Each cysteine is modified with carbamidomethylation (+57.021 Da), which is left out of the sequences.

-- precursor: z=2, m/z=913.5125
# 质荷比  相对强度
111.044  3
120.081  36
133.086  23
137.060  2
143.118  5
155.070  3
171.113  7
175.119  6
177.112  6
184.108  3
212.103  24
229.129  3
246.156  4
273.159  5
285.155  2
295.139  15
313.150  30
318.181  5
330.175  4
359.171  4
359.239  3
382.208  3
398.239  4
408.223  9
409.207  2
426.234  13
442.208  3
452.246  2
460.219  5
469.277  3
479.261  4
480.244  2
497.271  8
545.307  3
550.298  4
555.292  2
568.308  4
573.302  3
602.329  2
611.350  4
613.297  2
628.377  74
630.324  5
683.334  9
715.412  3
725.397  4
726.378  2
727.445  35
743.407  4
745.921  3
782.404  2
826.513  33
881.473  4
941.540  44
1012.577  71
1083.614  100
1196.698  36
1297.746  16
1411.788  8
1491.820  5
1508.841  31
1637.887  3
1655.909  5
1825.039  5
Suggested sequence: GIFPNTLAADVVPATIAR, confident, 99%
Mods: none
Formula: C83H136N22O24
Precursor error: +0.4 ppm
Share of listed intensity explained: 85%
Protein's organism: Synechocystis sp.
Order not shown by the fragments: G1-I2, P13-T15
Peak assignments: 120.081 is immonium F | 143.118 is a2 | 171.113 is b2 | 175.119 is y1 | 184.108 is internal-PN-CO | 212.103 is internal-PN | 229.129 is y2-NH3 | 246.156 is y2 | 295.139 is internal-PNT-H2O | 313.150 is internal-PNT | 318.181 is b3 | 359.171 is internal-FPN | 359.239 is y3 | 426.234 is internal-PNTL | 460.219 is internal-FPNT | 497.271 is internal-PNTLA | 568.308 is internal-PNTLAA | 602.329 is a6 | 611.350 is y6-NH3 | 613.297 is b6-NH3 | 628.377 is y6 | 630.324 is b6 | 715.412 is a7 | 725.397 is b7-H2O | 726.378 is b7-NH3 | 727.445 is y7 | 743.407 is b7 | 745.921 is y15-H2O++ | 826.513 is y8 | 941.540 is y9 | 1012.577 is y10 | 1083.614 is y11 | 1196.698 is y12 | 1297.746 is y13 | 1411.788 is y14 | 1491.820 is y15-NH3 | 1508.841 is y15 | 1637.887 is y16-H2O | 1655.909 is y16

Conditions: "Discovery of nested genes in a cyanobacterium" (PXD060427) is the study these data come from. Source organism: Synechocystis sp. PCC 6803. Recorded for this sample: strain: PCC 6803; material: cells; genotype: wild type with plasmid pVZ322S expressing Slr1079-3xFLAG; treatment: bait: Slr1079-3xFLAG; time: 24 h after rhamnose induction; medium: CD medium (high-density cultivation); extract: anti-FLAG co-immunoprecipitation eluate. Proteins were proteolysed with trypsin. Source instrument: Q Exactive HF. Fragment peaks have been charge-reduced to 1+ wherever their charge could be determined.